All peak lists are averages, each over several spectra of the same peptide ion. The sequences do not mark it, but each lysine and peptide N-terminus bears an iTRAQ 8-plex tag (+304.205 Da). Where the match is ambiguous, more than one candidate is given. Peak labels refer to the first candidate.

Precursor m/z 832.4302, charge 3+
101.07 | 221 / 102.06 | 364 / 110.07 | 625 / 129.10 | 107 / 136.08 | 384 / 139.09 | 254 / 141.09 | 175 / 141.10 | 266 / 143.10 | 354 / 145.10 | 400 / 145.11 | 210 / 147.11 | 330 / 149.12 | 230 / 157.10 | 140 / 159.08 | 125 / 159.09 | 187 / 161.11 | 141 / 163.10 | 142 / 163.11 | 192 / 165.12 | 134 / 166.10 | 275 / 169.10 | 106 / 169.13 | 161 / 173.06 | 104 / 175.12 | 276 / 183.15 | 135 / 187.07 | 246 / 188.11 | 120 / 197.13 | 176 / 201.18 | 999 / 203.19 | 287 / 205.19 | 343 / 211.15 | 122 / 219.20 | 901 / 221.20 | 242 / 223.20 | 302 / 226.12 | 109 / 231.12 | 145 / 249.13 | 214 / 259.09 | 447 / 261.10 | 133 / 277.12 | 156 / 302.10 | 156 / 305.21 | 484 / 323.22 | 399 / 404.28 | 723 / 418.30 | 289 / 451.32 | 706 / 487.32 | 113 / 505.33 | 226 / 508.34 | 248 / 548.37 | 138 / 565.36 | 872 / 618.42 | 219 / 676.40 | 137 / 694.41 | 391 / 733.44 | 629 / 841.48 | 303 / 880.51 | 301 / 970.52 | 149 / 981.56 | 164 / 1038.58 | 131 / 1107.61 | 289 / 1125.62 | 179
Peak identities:
451.32 → y1 +K
508.34 → y2 +G
565.36 → y3 +G
694.41 → y4 +E
841.48 → y5 +F
970.52 → y6 +E
404.28 → b1 +V
505.33 → b2 +T
618.42 → b3 +I
733.44 → b4 +D
880.51 → b5 +F
981.56 → b6 +T
1038.58 → b7 +G
1125.62 → b8 +S
676.40 → y4-H2O
487.32 → b2-H2O
1107.61 → b8-H2O
302.10 → DGE internal
102.06 → E immonium
305.21 → whole tag
Suggested sequence: VTIDFTGSVDGEEFEGGK (0.99)
Elemental formula: C96[13C]14H171N25[15N]2O38
Calculated mass: 2494.2689 Da
Explained intensity: 37%
Bond coverage: 14 of 17
Organism: Escherichia coli
Stretches of unproven order: V9-E12

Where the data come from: Derived from Escherichia coli. Fragmentation = HCD.